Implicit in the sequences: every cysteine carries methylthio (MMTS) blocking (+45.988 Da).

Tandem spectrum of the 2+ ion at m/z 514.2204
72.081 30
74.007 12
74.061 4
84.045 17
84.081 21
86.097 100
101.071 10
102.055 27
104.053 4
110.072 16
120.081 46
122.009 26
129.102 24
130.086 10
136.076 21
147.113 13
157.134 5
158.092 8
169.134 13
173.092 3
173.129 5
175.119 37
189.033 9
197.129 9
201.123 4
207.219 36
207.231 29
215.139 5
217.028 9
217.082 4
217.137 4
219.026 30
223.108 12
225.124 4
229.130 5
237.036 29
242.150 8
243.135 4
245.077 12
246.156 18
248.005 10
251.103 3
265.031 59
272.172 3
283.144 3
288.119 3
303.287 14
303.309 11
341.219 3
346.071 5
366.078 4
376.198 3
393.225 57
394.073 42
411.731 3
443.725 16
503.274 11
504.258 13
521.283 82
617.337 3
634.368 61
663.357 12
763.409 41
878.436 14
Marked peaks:
y1 +R 175.119
y2 +A 246.156
y3 +F 393.225
y4 +Q 521.283
y5 +L 634.368
y6 +E 763.409
y7 +D 878.436
b2 +CD 265.031
b3 +E 394.073
y1-NH3 158.092
y2-NH3 229.130
y3-NH3 376.198
y4-H2O 503.274
y4-NH3 504.258
y5-NH3 617.337
a1 122.009
a2 237.036
a3 366.078
internal-EL-CO 215.139
internal-DE-CO 217.082
internal-EL-H2O 225.124
internal-LQ 242.150
internal-EL 243.135
internal-DE 245.077
E-H2O immonium 84.045
L/I immonium 86.097
Q immonium 101.071
E immonium 102.055
F immonium 120.081
Candidates, best first:
1) CDELQFAR	secure
Molecular formula: C42H66N12O14S2
Calculated mass: 1026.4263 Da
Precursor mass error: -0.0 ppm
Bond coverage: 7 of 7
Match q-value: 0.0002
Protein: Little elongation complex subunit 1 (Ice1, E9Q286)
Neutral mass: 1026.426 Da

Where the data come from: Biological source: Mus musculus. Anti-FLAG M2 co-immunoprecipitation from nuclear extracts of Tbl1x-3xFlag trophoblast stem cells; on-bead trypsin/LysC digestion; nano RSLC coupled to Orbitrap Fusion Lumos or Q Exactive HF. The sample: strain: TSGFP trophoblast stem cell line; material: trophoblast stem cells; genotype: Tbl1x-3xFlag overexpression; treatment: PD0325901; dose: 3 µM; extract: anti-FLAG co-immunoprecipitation of nuclear extract, on-bead digest; method: Q Exactive HF. Enzymatic digestion was performed using trypsin. The fragments were produced by HCD.